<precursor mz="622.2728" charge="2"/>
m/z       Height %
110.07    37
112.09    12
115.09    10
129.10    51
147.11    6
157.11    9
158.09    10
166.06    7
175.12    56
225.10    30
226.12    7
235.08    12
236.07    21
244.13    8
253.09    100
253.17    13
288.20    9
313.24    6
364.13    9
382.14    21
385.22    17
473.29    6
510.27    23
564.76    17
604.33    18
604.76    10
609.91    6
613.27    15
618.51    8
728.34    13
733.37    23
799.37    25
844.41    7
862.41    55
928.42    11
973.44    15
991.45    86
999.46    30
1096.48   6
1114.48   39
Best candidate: N[Deamidated]HEEEMNALR - confident, 99%
PTMs: deamidation on N1
Error: +0.9 ppm
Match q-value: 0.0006
Neutral mass: 1242.531 Da
Residues whose order the peaks leave open: N7-A8
Identified fragments:
b2	253.09
y8	991.45
y1	175.12
y7	862.41
Imm-H	110.07
a2	225.10
y6	733.37
b2-NH3	236.07
b3	382.14
y5	604.33
y9++	564.76
prec-H2O++	613.27
y8-H2O	973.44
b2-H2O	235.08
Imm-R-NH3	112.09
y1-NH3	158.09
y1-H2O	157.11
b3-H2O	364.13
y2	288.20
y7-H2O	844.41
y4	473.29

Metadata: Species: Homo sapiens. The sample: material: integrin adhesion complexes from keratinocytes; time: 72 h culture; extract: DTBP-crosslinked integrin adhesion complex isolation, in-gel trypsin digestion. The proteins were cleaved with trypsin. Measurements were performed with Q Exactive HF as the instrument.